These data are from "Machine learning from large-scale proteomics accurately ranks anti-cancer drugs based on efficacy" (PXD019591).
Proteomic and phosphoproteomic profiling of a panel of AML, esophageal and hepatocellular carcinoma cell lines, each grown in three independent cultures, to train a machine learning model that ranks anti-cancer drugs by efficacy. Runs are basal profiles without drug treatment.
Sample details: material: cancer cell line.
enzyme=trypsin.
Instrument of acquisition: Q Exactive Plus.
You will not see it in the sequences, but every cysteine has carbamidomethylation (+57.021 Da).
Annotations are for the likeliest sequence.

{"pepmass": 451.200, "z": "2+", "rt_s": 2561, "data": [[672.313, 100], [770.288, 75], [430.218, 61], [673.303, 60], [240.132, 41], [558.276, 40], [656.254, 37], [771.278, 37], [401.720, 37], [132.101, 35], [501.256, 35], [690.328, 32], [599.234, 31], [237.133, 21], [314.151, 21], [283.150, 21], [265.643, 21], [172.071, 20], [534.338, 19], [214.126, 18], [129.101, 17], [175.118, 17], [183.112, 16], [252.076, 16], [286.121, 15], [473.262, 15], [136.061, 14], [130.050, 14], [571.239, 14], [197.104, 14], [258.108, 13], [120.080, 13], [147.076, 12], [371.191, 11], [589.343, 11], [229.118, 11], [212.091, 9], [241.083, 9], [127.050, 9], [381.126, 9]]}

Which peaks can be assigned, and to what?
132.101 = y1+ | 214.126 = b2+ | 381.126 = b3+ | 599.234 = b5+ | 656.254 = b6+ | 770.288 = b7+ | 229.118 = y2-NH3+ | 197.104 = b2-NH3+ | 283.150 = b3-H3PO4+ | 430.218 = b4-H3PO4+ | 501.256 = b5-H3PO4+ | 558.276 = b6-H3PO4+ | 672.313 = b7-H3PO4+ | 571.239 = a5+ | 172.071 = internal GN | 120.080 = immonium F

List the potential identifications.
GRS(ph)FAGNL 99%